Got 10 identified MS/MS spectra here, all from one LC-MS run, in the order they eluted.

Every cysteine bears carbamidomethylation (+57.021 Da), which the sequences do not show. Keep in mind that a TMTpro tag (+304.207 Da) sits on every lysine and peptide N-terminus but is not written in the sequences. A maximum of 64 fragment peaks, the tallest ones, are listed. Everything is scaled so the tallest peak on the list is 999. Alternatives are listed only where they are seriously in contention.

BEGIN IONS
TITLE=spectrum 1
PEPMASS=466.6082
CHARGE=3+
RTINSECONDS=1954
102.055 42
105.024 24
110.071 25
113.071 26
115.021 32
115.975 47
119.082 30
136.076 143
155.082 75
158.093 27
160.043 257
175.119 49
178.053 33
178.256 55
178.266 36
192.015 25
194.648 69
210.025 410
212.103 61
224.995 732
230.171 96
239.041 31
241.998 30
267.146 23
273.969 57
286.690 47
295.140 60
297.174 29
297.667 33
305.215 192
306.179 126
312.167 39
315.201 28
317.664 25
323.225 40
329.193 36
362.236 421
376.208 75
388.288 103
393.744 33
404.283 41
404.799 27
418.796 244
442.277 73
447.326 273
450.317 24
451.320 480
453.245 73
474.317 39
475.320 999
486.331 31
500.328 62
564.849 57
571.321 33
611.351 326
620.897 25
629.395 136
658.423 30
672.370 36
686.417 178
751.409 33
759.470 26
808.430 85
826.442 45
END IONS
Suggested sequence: GLPGGTCK 99%
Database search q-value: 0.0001
From protein: MICOS complex subunit Mic25 (Chchd6, Q91VN4)
Residues whose order the peaks leave open: none
Assignments: [(155.08, "internal-PG"), (212.10, "internal-PGG"), (297.67, "y2-17^2"), (305.22, "cleaved tag"), (306.18, "y2^2"), (362.24, "b1"), (376.21, "y4-18^2"), (447.33, "a2"), (451.32, "y1"), (453.25, "y6-18^2"), (475.32, "b2"), (611.35, "y2"), (629.40, "b4"), (658.42, "a5"), (686.42, "b5"), (751.41, "y4-18"), (808.43, "y5-18"), (826.44, "y5")]

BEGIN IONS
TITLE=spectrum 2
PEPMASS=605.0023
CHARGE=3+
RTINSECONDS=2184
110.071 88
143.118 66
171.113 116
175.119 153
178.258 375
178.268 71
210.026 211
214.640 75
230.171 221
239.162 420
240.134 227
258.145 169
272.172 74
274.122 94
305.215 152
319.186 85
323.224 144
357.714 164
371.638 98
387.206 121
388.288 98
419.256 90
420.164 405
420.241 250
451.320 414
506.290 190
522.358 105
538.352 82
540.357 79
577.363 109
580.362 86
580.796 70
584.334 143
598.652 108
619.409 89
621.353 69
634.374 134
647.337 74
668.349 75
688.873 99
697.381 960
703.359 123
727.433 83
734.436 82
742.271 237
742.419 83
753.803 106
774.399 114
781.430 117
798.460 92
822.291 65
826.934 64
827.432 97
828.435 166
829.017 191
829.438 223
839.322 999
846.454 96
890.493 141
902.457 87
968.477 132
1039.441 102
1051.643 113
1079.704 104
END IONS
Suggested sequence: DPEGAQILQERPR 99%
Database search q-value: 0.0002
From protein: Ubiquinone biosynthesis protein COQ4 homolog, mitochondrial (Coq4, Q8BGB8)
Residues whose order the peaks leave open: P2-E3, L8-E10
Assignments: [(175.12, "y1"), (214.64, "y3^2"), (272.17, "y2"), (305.22, "cleaved tag"), (420.24, "b1"), (584.33, "y10^2"), (668.35, "y5-17"), (688.87, "y12-17^2"), (697.38, "y12^2"), (703.36, "b4"), (774.40, "b5"), (781.43, "y6-17"), (798.46, "y6"), (902.46, "b6")]
Likely co-fragmented peptide: LSEPDPSHTLEER [z=3] - b3 634.37, y5 647.34, b5 846.45, y8 968.48

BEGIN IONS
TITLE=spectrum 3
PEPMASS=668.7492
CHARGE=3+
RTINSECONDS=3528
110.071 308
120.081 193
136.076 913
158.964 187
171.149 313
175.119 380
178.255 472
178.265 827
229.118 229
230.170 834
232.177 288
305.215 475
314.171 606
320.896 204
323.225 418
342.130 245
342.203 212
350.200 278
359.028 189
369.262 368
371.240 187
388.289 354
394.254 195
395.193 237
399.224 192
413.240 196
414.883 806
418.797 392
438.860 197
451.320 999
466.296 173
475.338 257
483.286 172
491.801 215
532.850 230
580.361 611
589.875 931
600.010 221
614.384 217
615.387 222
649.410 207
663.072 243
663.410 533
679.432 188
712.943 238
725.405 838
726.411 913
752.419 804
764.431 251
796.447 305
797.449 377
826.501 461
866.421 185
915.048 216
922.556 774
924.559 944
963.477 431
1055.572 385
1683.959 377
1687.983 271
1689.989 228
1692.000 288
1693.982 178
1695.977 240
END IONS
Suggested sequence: KVINDFVEK 99%
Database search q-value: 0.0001
Residues whose order the peaks leave open: N4-D5
Assignments: [(120.08, "Imm-F"), (305.22, "cleaved tag"), (369.26, "b1^2"), (418.80, "b2^2"), (451.32, "y1"), (475.34, "b3^2"), (580.36, "y2"), (589.88, "b5^2"), (663.07, "p-17^3"), (663.41, "b6^2"), (679.43, "y3"), (712.94, "b7^2"), (826.50, "y4"), (1055.57, "y6")]

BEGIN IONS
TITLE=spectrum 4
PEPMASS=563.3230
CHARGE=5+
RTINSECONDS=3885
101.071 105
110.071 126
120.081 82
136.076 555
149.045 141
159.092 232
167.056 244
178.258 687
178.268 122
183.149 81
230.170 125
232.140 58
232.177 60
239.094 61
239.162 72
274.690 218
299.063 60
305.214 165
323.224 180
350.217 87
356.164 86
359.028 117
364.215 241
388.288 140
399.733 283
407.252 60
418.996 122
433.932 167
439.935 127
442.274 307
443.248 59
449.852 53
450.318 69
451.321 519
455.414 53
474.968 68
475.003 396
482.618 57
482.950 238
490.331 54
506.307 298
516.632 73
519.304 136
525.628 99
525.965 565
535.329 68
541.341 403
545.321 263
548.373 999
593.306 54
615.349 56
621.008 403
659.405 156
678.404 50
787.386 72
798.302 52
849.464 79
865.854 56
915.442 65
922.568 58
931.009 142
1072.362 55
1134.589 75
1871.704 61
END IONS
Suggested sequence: HVWASKEELGDYLQPK 99%
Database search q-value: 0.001
From protein: Large ribosomal subunit protein mL46 (Mrpl46, Q9EQI8)
Residues whose order the peaks leave open: L9-D11, Y12-Q14
Assignments: [(101.07, "Imm-Q"), (110.07, "Imm-H"), (136.08, "Imm-Y"), (159.09, "Imm-W"), (274.69, "y2^2"), (305.21, "cleaved tag"), (364.22, "b3^2"), (399.73, "b4^2"), (439.94, "b6^3"), (442.27, "b1"), (443.25, "b5^2"), (451.32, "y1"), (482.95, "b7^3"), (525.97, "b8^3"), (541.34, "b2"), (548.37, "y2"), (621.01, "b11^3"), (659.41, "b6^2"), (931.01, "b11^2")]

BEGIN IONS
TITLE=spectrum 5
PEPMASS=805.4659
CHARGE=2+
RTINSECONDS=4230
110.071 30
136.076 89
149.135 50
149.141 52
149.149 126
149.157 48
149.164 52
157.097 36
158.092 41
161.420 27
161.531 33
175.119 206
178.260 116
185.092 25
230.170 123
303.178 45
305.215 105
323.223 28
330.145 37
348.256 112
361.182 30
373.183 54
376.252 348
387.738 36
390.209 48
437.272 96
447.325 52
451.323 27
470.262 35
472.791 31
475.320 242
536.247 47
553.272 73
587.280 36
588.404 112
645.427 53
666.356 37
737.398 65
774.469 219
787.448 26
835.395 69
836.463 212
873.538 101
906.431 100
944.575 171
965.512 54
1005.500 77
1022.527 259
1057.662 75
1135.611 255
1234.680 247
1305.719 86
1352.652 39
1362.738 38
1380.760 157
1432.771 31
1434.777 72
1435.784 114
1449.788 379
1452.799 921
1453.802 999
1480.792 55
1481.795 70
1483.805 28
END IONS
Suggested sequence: AVLGEVALYSGAR 99%
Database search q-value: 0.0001
From protein: Valine--tRNA ligase (Vars1, Q9Z1Q9)
Residues whose order the peaks leave open: G11-A12
Assignments: [(136.08, "Imm-Y"), (158.09, "y1-17"), (175.12, "y1"), (303.18, "y3"), (305.22, "cleaved tag"), (348.26, "a1"), (373.18, "y4-17"), (376.25, "b1"), (390.21, "y4"), (447.33, "a2"), (475.32, "b2"), (536.25, "y5-17"), (553.27, "y5"), (588.40, "b3"), (645.43, "b4"), (666.36, "y6"), (737.40, "y7"), (774.47, "b5"), (836.46, "y8"), (873.54, "b6"), (944.58, "b7"), (965.51, "y9"), (1005.50, "y10-17"), (1022.53, "y10"), (1057.66, "b8"), (1135.61, "y11"), (1234.68, "y12")]

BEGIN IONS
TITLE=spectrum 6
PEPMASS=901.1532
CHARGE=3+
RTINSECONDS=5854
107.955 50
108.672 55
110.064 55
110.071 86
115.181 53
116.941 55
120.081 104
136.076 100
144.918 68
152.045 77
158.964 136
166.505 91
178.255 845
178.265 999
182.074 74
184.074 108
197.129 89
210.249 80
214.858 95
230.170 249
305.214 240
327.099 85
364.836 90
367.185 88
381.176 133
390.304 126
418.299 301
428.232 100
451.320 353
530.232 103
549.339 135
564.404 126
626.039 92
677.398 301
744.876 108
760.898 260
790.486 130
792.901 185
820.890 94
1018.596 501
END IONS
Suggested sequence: IMQLLDVPPGEESGGYM(ox)IK 90%
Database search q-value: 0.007
From protein: Phenylalanine--tRNA ligase beta subunit (Farsb, Q9WUA2)
Residues whose order the peaks leave open: L5-D6, P8-M17
Assignments: [(136.08, "Imm-Y"), (305.21, "cleaved tag"), (381.18, "internal-PPGE"), (390.30, "a1"), (418.30, "b1"), (451.32, "y1"), (549.34, "b2"), (564.40, "y2"), (677.40, "b3"), (760.90, "y12-64^2"), (790.49, "b4"), (792.90, "y12^2"), (1018.60, "b6")]

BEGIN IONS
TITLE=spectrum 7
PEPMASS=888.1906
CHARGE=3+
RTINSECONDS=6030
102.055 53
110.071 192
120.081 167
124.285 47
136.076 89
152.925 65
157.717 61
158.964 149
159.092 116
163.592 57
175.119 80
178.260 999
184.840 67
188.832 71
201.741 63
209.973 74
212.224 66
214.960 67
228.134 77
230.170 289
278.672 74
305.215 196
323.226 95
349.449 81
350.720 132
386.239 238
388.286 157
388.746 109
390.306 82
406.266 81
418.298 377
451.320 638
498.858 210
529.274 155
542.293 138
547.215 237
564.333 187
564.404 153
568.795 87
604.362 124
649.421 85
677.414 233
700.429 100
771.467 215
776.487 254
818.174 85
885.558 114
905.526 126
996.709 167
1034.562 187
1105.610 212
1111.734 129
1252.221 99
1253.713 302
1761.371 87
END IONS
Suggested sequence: TGTLVEEAFWIDKIK 99%
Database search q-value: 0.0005
From protein: Apoptotic chromatin condensation inducer in the nucleus (Acin1, Q9JIX8)
Residues whose order the peaks leave open: G2-T3, F9-I11
Assignments: [(102.06, "Imm-E"), (120.08, "Imm-F"), (159.09, "Imm-W"), (305.22, "cleaved tag"), (406.27, "b1"), (451.32, "y1"), (498.86, "y3^2"), (564.33, "b3"), (564.40, "y2"), (649.42, "a4"), (677.41, "b4"), (776.49, "b5"), (905.53, "b6"), (996.71, "y3"), (1034.56, "b7"), (1105.61, "b8"), (1111.73, "y4")]

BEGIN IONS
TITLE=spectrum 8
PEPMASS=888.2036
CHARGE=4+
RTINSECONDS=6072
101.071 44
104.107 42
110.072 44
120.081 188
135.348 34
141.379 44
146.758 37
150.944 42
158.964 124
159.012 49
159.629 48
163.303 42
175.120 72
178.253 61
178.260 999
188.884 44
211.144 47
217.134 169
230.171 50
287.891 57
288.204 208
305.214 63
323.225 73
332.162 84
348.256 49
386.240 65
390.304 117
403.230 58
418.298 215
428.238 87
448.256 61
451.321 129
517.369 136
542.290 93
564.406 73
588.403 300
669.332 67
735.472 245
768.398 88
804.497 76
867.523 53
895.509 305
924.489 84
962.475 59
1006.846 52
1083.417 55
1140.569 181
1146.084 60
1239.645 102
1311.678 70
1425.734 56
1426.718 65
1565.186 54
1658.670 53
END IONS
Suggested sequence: LVAFCPFSSSQVALENANAVSEGVVHEDLR 90%
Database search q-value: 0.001
From protein: Nucleolar protein 56 (Nop56, Q9D6Z1)
Residues whose order the peaks leave open: P6-A19, S21-E22, G23-V24, H26-E27
Assignments: [(101.07, "Imm-Q"), (110.07, "Imm-H"), (120.08, "Imm-F"), (175.12, "y1"), (288.20, "y2"), (305.21, "cleaved tag"), (332.16, "internal-PFS"), (390.30, "a1"), (403.23, "y3"), (418.30, "b1"), (517.37, "b2"), (588.40, "b3"), (669.33, "y5"), (735.47, "b4"), (768.40, "y6"), (895.51, "b5"), (924.49, "y8"), (1140.57, "y10"), (1239.65, "y11")]

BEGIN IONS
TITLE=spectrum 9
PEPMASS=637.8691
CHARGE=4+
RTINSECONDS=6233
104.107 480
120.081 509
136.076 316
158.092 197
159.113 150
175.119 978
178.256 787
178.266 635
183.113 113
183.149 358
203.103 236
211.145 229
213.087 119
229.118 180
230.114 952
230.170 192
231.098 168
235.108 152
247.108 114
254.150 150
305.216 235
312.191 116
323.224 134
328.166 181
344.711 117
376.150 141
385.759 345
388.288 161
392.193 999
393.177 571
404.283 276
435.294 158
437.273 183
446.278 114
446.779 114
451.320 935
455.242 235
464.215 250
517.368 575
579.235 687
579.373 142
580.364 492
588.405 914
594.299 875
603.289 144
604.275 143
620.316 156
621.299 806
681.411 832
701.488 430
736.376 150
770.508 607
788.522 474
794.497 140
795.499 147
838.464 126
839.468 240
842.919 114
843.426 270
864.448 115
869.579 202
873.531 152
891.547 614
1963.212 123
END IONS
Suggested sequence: VLALSVETEYTFPLTEK 99%
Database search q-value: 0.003
From protein: Large ribosomal subunit protein uL10 (Rplp0, P14869)
Residues whose order the peaks leave open: V6-F12
Assignments: [(120.08, "Imm-F"), (136.08, "Imm-Y"), (305.22, "cleaved tag"), (312.19, "internal-PLT"), (404.28, "b1"), (437.27, "y5-18^2"), (446.28, "y5^2"), (446.78, "y5^2 13C"), (451.32, "y1"), (517.37, "b2"), (580.36, "y2"), (588.41, "b3"), (681.41, "y3"), (701.49, "b4"), (770.51, "b5-18"), (788.52, "b5"), (794.50, "y4"), (869.58, "b6-18"), (873.53, "y5-18"), (891.55, "y5")]

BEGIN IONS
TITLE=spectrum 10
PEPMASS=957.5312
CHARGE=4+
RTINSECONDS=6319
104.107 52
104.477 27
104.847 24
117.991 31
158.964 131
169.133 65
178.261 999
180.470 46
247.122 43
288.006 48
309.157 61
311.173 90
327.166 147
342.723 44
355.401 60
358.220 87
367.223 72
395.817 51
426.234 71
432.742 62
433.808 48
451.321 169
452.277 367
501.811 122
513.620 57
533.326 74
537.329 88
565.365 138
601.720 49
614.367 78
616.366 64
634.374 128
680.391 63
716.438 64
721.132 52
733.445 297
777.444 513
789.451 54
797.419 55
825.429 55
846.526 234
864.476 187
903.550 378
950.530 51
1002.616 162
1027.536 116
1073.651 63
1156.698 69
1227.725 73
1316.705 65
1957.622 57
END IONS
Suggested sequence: EVTVLGVATAPTQVLSNGIPVSNFTYSPDNK 90%
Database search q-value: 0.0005
From protein: Lysosomal alpha-glucosidase (Gaa, P70699)
Residues whose order the peaks leave open: E1-V2, T9-T25
Assignments: [(309.16, "internal-PTQ-18"), (327.17, "internal-PTQ"), (426.23, "internal-PTQV"), (432.74, "y5^2"), (451.32, "y1"), (533.33, "b2"), (565.37, "y2"), (616.37, "b3-18"), (634.37, "b3"), (680.39, "y3"), (733.45, "b4"), (777.44, "y4"), (846.53, "b5"), (864.48, "y5"), (903.55, "b6"), (1002.62, "b7"), (1027.54, "y6"), (1073.65, "b8"), (1156.70, "b9-18"), (1227.73, "b10-18")]

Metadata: Source species: Mus musculus. Sample details: material: heart. The digest was prepared with trypsin. Mass spectrometer: Orbitrap Fusion Lumos. Fragmentation method: HCD.